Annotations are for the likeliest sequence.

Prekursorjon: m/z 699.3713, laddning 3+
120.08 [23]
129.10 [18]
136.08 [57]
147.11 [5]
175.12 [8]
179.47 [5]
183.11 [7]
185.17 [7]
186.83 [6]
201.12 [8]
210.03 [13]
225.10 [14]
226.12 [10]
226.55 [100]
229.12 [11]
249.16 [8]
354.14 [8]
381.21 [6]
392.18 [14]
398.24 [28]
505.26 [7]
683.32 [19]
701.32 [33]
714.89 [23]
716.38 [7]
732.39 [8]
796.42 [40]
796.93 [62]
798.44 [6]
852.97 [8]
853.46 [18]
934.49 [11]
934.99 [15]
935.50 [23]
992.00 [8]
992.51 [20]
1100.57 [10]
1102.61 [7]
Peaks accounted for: y(1) +R (175.12) | y(5) (505.26) | y(7) +NL (732.39) | y(11) (1100.57) | y(14)^2 +TAR (714.89) | y(16)^2 +LY (852.97) | y(17)^2 +Y (934.49) | y(18)^2 +N[Deamidated] (992.00) | b(2) +LN[Deamidated] (229.12) | b(3) +Y (392.18) | b(14)^2 (796.42) | a(2) (201.12) | int. AVNL (398.24) | immonium Y (136.08) | b(14)^2+i (796.93) | y(17)^2+i (934.99) | y(17)^2+2i (935.50)
Proposed peptide: LN[Deamidated]YLYTARPTAVNLGAAMR
How sure: strong, 90%
Close rivals: none close
Modified residues: deamidation on N2
Elemental formula: C93H150N26O27S
Monoisotopic mass: 2095.0884 Da
Matched intensity: 50%
Bond coverage: 8 of 18
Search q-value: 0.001
From protein: Methylthioribose-1-phosphate isomerase (MRI1, S8DYY0)
Residues the ladder does not order: L4-Y5, T6-R8, P9-V12, N13-L14, G15-M18

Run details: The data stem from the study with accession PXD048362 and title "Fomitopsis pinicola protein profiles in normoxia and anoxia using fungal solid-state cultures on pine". The origin of the sample is Fomitopsis pinicola. Digestion was done with trypsin. Spectra were acquired on Orbitrap Exploris 480.